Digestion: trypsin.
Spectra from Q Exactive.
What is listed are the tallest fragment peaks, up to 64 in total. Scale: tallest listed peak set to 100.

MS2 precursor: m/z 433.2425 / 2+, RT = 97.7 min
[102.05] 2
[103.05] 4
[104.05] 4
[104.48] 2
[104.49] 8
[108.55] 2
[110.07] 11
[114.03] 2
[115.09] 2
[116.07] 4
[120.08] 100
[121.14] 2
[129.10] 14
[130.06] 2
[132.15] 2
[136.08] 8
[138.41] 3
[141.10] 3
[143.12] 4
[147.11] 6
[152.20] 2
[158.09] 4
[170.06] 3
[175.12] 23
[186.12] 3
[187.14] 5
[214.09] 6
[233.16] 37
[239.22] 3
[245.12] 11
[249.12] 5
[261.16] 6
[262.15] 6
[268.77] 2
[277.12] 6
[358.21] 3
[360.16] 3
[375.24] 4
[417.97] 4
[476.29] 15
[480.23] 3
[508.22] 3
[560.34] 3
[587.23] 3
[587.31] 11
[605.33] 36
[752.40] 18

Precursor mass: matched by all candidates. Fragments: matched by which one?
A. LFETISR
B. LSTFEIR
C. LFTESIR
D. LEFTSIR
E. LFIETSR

Candidate A: LFETISR.

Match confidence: 99%
Ions assigned: 175.12 is y1, 262.15 is y2, 375.24 is y3, 476.29 is y4, 605.33 is y5, 752.40 is y6, 261.16 is b2, 158.09 is y1-NH3, 245.12 is y2-NH3, 358.21 is y3-NH3, 587.31 is y5-H2O, 233.16 is a2, 249.12 is FE-CO internal, 277.12 is FE internal, 102.05 is immonium E, 120.08 is immonium F